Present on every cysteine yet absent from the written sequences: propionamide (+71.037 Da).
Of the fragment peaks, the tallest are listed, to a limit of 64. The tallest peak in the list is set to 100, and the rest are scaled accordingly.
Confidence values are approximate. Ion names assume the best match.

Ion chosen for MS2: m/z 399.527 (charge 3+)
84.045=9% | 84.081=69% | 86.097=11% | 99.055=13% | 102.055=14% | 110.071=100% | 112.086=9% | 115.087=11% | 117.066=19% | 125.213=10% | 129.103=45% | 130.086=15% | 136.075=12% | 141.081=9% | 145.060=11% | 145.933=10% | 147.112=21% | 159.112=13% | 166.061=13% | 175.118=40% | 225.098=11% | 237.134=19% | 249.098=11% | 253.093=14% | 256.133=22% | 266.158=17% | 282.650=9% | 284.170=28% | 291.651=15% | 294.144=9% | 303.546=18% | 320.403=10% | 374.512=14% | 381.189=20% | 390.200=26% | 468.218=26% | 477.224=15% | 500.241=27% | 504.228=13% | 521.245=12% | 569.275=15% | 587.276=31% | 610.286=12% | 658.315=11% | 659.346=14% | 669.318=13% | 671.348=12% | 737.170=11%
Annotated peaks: 147.112 [y(1)] | 284.170 [y(2)] | 500.241 [y(4)] | 587.276 [y(5)] | 294.144 [y(5)(2+)] | 658.315 [y(6)] | 477.224 [y(9)(2+)] | 145.060 [b(2)] | 381.189 [b(4)] | 468.218 [b(5)] | 610.286 [b(7)] | 129.103 [y(1)-18] | 130.086 [y(1)-17] | 266.158 [y(2)-18] | 521.245 [b(6)-18] | 117.066 [a(2)] | 225.098 [internal HS] | 237.134 [internal VH] | 84.045 [immonium E-18] | 84.081 [immonium K-17] | 102.055 [immonium E] | 110.071 [immonium H]
Putative peptide: GSVHSAASSEHK (firm)
Formula: C48H77N17O19
Explained intensity: 60%
Protein: Trafficking protein particle complex subunit 10 (TRAPPC10, A0A3Q1M4U3)
Organism: Bos taurus
Stretches of unproven order: G1-S2, S9-E10

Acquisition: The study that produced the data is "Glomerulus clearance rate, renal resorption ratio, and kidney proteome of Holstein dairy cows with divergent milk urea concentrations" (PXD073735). Sample species: Bos taurus. Sample details: strain: German Holstein; material: kidney cortex and medulla; medium: total mixed ration, 15% crude protein. Digestion enzyme: trypsin. The data come from Q Exactive HF.